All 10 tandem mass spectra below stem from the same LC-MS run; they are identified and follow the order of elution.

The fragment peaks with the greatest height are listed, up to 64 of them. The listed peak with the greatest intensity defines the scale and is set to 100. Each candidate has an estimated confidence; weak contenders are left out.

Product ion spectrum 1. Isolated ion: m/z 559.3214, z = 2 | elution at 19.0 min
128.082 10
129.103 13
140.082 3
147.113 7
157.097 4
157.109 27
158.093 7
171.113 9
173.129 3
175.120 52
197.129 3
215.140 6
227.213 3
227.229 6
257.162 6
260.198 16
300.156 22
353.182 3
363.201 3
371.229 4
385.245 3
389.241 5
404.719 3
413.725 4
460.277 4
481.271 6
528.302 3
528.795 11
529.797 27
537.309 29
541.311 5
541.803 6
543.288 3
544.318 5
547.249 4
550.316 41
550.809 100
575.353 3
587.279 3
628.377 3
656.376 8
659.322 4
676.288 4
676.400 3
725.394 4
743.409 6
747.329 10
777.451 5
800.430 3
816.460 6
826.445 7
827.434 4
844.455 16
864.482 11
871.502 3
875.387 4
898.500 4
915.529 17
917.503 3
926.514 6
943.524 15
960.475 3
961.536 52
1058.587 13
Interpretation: RPSTTISTVR - near certain
Intensity explained: 61%
Ions assigned: y1-H2O = 157.109 | y1-NH3 = 158.093 | y1 = 175.120 | internal-TI-H2O = 197.129 | internal-TI = 215.140 | y2-NH3 = 257.162 | b7-H2O++ = 363.201 | b8-H2O++ = 413.725 | y9++ = 481.271 | b5 = 543.288 | precursor-H2O++ = 550.316 | precursor-NH3++ = 550.809 | y5 = 575.353 | a6 = 628.377 | b6 = 656.376 | y6 = 676.400 | b7-H2O = 725.394 | b7 = 743.409 | y7 = 777.451 | a8 = 816.460 | b8-H2O = 826.445 | b8-NH3 = 827.434 | b8 = 844.455 | y8 = 864.482 | a9 = 915.529 | b9 = 943.524 | y9 = 961.536

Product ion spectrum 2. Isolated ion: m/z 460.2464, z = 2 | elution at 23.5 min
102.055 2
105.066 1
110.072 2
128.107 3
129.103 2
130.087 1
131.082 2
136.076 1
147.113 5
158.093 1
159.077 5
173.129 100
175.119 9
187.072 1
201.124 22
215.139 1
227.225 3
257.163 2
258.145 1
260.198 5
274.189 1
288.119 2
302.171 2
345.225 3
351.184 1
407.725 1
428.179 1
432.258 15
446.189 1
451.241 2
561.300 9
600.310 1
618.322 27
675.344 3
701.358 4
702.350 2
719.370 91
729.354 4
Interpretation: SITGESAVR - near certain
Intensity explained: 90%
Ions assigned: immonium E = 102.055 | internal-TG-CO = 131.082 | y1-NH3 = 158.093 | internal-TG = 159.077 | a2 = 173.129 | y1 = 175.119 | internal-GE = 187.072 | b2 = 201.124 | internal-IT = 215.139 | y2-NH3 = 257.163 | internal-SAV = 258.145 | y2 = 274.189 | internal-TGE = 288.119 | b3 = 302.171 | y3 = 345.225 | y7-H2O++ = 351.184 | y8-H2O++ = 407.725 | y4 = 432.258 | precursor-H2O++ = 451.241 | y5 = 561.300 | y6-H2O = 600.310 | y6 = 618.322 | y7-H2O = 701.358 | y7-NH3 = 702.350 | y7 = 719.370

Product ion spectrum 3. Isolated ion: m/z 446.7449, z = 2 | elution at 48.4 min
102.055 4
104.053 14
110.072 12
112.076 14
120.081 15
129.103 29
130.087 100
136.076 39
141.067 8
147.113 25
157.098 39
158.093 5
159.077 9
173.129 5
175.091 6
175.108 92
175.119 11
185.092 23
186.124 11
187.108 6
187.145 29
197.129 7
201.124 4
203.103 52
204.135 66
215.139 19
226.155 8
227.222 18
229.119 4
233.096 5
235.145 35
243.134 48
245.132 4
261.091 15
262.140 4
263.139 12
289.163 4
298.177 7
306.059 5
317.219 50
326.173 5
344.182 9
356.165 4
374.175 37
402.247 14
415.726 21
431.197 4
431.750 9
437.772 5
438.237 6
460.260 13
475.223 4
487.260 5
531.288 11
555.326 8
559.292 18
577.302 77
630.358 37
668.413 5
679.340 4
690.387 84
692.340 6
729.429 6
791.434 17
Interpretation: TTIEMLGK - near certain
Intensity explained: 69%
Ions assigned: immonium E = 102.055 | immonium M = 104.053 | y1-H2O = 129.103 | y1-NH3 = 130.087 | y1 = 147.113 | a2 = 175.108 | b2-H2O = 185.092 | y2-H2O = 186.124 | y2-NH3 = 187.108 | internal-TI-CO = 187.145 | internal-TI-H2O = 197.129 | b2 = 203.103 | y2 = 204.135 | internal-TI = 215.139 | internal-EM-CO = 233.096 | internal-IE = 243.134 | internal-ML = 245.132 | internal-EM = 261.091 | b3-H2O = 298.177 | y3 = 317.219 | internal-TIE-H2O = 326.173 | internal-TIE = 344.182 | internal-IEM-H2O = 356.165 | internal-IEM = 374.175 | internal-EMLG = 431.197 | precursor-NH3++ = 438.237 | internal-TIEM = 475.223 | internal-IEML = 487.260 | y5-H2O = 559.292 | y5 = 577.302 | y6 = 690.387 | y7 = 791.434

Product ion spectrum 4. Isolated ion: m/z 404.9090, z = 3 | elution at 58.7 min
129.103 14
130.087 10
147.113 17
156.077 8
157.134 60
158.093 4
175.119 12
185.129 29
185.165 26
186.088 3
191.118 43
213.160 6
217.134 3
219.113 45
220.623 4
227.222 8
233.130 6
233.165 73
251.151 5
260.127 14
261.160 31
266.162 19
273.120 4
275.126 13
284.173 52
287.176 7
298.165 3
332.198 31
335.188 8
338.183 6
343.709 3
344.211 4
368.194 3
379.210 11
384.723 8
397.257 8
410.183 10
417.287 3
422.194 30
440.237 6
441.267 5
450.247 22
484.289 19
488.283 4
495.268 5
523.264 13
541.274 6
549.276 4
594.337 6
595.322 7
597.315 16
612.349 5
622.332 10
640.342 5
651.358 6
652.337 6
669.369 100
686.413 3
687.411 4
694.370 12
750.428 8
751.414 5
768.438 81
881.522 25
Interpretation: LAFLVGQSIHK - near certain
Intensity explained: 76%
Ions assigned: y1-H2O = 129.103 | y1-NH3 = 130.087 | y1 = 147.113 | a2 = 157.134 | internal-GQ-CO = 158.093 | b2 = 185.129 | internal-LV-CO = 185.165 | internal-GQ = 186.088 | internal-AF-CO = 191.118 | internal-LV = 213.160 | internal-AF = 219.113 | internal-FL-CO = 233.165 | internal-IH = 251.151 | internal-FL = 261.160 | y2-H2O = 266.162 | internal-GQS = 273.120 | y2 = 284.173 | y5-NH3++ = 298.165 | b3 = 332.198 | y6++ = 335.188 | internal-SIH = 338.183 | y7++ = 384.723 | y3 = 397.257 | y8++ = 441.267 | y4 = 484.289 | y5-H2O = 594.337 | y5-NH3 = 595.322 | y5 = 612.349 | y6-H2O = 651.358 | y6-NH3 = 652.337 | y6 = 669.369 | y7-H2O = 750.428 | y7-NH3 = 751.414 | y7 = 768.438 | y8 = 881.522

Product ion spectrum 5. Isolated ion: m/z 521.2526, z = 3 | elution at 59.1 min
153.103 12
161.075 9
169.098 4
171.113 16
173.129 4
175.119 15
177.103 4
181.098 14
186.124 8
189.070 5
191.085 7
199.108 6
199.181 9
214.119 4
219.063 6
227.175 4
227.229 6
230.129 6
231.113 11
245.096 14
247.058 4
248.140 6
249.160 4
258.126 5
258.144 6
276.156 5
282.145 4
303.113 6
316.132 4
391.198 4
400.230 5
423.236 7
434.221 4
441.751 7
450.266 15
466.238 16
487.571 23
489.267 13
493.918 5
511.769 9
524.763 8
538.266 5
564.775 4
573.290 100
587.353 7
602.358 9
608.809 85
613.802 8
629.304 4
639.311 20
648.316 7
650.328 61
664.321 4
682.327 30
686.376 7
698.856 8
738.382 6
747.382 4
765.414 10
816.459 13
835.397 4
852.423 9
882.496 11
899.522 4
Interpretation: TPM[+15.9949]APC[+45.9877]PVFRPQR - very likely
Ions assigned: internal-AP = 169.098 | a2 = 171.113 | y1 = 175.119 | b2-H2O = 181.098 | b2 = 199.108 | internal-PC[+45.9877]-CO = 219.063 | internal-PM[+15.9949] = 245.096 | internal-PC[+45.9877] = 247.058 | b3-CH4SO = 282.145 | internal-PM[+15.9949]A = 316.132 | y3 = 400.230 | y7-NH3++ = 441.751 | y7++ = 450.266 | y12+++ = 487.571 | y8++ = 524.763 | y9-NH3++ = 564.775 | y9++ = 573.290 | y10++ = 608.809 | y11-CH4SO++ = 650.328 | y11++ = 682.327 | y5-NH3 = 686.376 | y7-NH3 = 882.496 | y7 = 899.522

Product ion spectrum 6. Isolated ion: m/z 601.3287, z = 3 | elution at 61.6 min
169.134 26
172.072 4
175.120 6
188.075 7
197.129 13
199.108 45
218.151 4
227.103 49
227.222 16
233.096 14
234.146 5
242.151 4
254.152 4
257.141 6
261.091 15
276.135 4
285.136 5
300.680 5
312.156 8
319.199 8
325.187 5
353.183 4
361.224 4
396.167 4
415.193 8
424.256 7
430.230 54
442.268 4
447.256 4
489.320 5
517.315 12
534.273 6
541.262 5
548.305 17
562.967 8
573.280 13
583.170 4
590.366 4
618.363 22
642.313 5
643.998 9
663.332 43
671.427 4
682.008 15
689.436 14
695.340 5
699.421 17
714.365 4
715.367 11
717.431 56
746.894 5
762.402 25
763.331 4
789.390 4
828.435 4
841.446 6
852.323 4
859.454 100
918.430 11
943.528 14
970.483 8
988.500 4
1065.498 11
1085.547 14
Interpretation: KFAGLTVPEPVDTQTAK - near certain
Intensity explained: 72%
Ions assigned: internal-VP-CO = 169.134 | internal-VP = 197.129 | internal-PE-CO = 199.108 | y2 = 218.151 | internal-PE = 227.103 | internal-AGL = 242.151 | internal-FAG = 276.135 | b6-H2O++ = 300.680 | internal-PVD = 312.156 | y3 = 319.199 | y8++ = 430.230 | y4 = 447.256 | a5 = 489.320 | b5 = 517.315 | y10-H2O++ = 534.273 | internal-PVDTQ = 541.262 | y5 = 548.305 | a6 = 590.366 | b6 = 618.363 | internal-PVDTQT = 642.313 | y6 = 663.332 | a7 = 689.436 | b7-H2O = 699.421 | b7 = 717.431 | y7 = 762.402 | b16++ = 828.435 | y8-H2O = 841.446 | y8 = 859.454 | b9 = 943.528 | y9-H2O = 970.483 | y9 = 988.500 | y10 = 1085.547

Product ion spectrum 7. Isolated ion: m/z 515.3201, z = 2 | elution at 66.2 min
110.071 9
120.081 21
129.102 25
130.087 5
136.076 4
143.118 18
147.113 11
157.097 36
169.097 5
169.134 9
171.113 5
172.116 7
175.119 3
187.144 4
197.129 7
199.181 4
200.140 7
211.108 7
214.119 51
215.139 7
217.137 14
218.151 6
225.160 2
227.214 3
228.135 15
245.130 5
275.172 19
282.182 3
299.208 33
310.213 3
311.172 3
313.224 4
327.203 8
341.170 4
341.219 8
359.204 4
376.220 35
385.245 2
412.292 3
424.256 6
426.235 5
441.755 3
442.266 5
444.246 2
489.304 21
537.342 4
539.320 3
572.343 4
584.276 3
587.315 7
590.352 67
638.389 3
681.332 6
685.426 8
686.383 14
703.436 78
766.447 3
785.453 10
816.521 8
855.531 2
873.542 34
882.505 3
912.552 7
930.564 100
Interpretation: VGGLLTLTGAK - near certain
Intensity explained: 77%
Ions assigned: a2 = 129.102 | y1-NH3 = 130.087 | internal-GL-CO = 143.118 | y1 = 147.113 | b2 = 157.097 | internal-GL = 171.113 | internal-LT-CO = 187.144 | internal-LT-H2O = 197.129 | y2-H2O = 200.140 | b3 = 214.119 | internal-LT = 215.139 | y2 = 218.151 | internal-GGL = 228.135 | y3 = 275.172 | a4 = 299.208 | b4 = 327.203 | internal-GGLL = 341.219 | y4 = 376.220 | internal-GLLT = 385.245 | y5 = 489.304 | y6-H2O = 572.343 | y6 = 590.352 | y7-H2O = 685.426 | y7 = 703.436 | y8 = 816.521 | y9-H2O = 855.531 | y9 = 873.542 | y10-H2O = 912.552 | y10 = 930.564

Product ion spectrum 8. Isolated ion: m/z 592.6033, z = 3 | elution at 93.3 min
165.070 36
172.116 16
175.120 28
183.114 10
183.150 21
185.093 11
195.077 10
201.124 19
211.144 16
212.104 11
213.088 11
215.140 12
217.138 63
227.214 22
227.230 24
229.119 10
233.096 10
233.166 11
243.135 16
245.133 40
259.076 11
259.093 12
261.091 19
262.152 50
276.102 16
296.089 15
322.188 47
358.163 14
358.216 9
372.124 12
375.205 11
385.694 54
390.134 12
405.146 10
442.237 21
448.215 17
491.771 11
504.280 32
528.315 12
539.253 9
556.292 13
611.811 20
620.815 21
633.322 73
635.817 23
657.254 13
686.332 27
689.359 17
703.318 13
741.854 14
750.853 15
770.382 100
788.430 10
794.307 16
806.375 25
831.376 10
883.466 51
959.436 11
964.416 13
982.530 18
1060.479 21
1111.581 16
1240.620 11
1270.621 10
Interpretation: M(ox)QEMEEVLHELESR - near certain
Intensity explained: 58%
Ions assigned: y1 = 175.120 | internal-EV-CO = 201.124 | b2-CH4SO = 212.104 | internal-EL-CO = 215.140 | internal-EV = 229.119 | internal-EM-CO = 233.096 | internal-EL = 243.135 | b2-NH3 = 259.076 | internal-EE = 259.093 | internal-EM = 261.091 | y2 = 262.152 | b2 = 276.102 | internal-EEV = 358.163 | internal-EME-H2O = 372.124 | y6++ = 385.694 | internal-EME = 390.134 | b3 = 405.146 | y7++ = 442.237 | y8++ = 491.771 | y4 = 504.280 | y9++ = 556.292 | y10-H2O++ = 611.811 | y10++ = 620.815 | y5 = 633.322 | y11++ = 686.332 | y12-H2O++ = 741.854 | y12++ = 750.853 | y6 = 770.382 | y13-NH3++ = 806.375 | y7 = 883.466 | y8 = 982.530 | y9 = 1111.581 | y10 = 1240.620

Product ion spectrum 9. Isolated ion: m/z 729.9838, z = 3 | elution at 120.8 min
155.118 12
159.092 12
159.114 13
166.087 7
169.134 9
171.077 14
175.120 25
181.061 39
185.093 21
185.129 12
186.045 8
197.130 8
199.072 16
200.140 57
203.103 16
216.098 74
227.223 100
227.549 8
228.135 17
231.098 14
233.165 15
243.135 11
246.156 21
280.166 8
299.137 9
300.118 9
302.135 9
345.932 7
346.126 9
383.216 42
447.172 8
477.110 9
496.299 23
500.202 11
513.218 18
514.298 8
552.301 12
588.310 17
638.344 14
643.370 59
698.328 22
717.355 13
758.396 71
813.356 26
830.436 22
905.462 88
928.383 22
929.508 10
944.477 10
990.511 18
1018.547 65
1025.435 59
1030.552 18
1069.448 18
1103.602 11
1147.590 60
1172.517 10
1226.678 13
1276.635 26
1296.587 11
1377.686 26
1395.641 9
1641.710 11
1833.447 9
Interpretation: SQTTEDC[+45.9877]TEELFDFLHAR - very likely
Ions assigned: y1 = 175.120 | internal-TT-H2O = 185.093 | b2-NH3 = 199.072 | internal-TT = 203.103 | b2 = 216.098 | internal-TE = 231.098 | internal-EL = 243.135 | y2 = 246.156 | b3-H2O = 299.137 | b3-NH3 = 300.118 | internal-TED = 346.126 | y3 = 383.216 | internal-TTED = 447.172 | y4 = 496.299 | y5 = 643.370 | y6 = 758.396 | y7 = 905.462 | y8 = 1018.547 | y9 = 1147.590 | y10 = 1276.635 | y11 = 1377.686 | y13 = 1641.710

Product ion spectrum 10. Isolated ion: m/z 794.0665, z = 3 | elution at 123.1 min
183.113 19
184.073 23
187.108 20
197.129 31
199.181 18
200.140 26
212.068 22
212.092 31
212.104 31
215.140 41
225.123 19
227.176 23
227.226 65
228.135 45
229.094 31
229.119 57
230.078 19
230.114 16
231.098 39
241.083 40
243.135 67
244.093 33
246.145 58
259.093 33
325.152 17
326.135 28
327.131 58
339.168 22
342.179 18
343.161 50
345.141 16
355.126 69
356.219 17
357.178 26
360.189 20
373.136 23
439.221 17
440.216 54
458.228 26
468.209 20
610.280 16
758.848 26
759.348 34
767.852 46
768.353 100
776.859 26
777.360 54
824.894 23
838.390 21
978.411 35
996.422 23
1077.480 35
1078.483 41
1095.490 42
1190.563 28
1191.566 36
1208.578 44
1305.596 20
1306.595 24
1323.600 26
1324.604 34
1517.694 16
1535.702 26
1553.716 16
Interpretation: EENLNMHQVLDQTLLELNNL - very likely
Intensity explained: 66%
Ions assigned: internal-TL-H2O = 197.129 | internal-LL-CO = 199.181 | internal-QT-H2O = 212.104 | internal-TL = 215.140 | internal-LE-H2O = 225.123 | internal-LL = 227.176 | y2-H2O = 228.135 | internal-NN = 229.094 | y2-NH3 = 229.119 | internal-QT = 230.114 | a2 = 231.098 | b2-H2O = 241.083 | internal-LE = 243.135 | internal-EN = 244.093 | y2 = 246.145 | b2 = 259.093 | internal-ENL-H2O = 339.168 | y3-H2O = 342.179 | y3-NH3 = 343.161 | a3 = 345.141 | b3-H2O = 355.126 | internal-LLE = 356.219 | internal-ENL = 357.178 | y3 = 360.189 | b3 = 373.136 | internal-LDQT = 458.228 | b4-H2O = 468.209 | b13-H2O++ = 767.852 | b13++ = 776.859 | b14-NH3++ = 824.894 | b8-H2O = 978.411 | b8 = 996.422 | b9-H2O = 1077.480 | b9-H2O M+1 = 1078.483 | b9 = 1095.490 | b10-H2O = 1190.563 | b10-H2O M+1 = 1191.566 | b10 = 1208.578 | b11-H2O = 1305.596 | b11-H2O M+1 = 1306.595 | b11 = 1323.600 | b11 M+1 = 1324.604

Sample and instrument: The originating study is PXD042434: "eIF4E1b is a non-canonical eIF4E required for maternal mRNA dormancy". Sample from Danio rerio. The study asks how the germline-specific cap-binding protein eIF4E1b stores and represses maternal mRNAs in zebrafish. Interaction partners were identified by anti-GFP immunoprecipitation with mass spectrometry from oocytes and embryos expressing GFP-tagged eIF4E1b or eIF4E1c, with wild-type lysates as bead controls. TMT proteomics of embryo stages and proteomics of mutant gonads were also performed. Proteolysis was carried out with trypsin. Tandem mass spectra were obtained by HCD.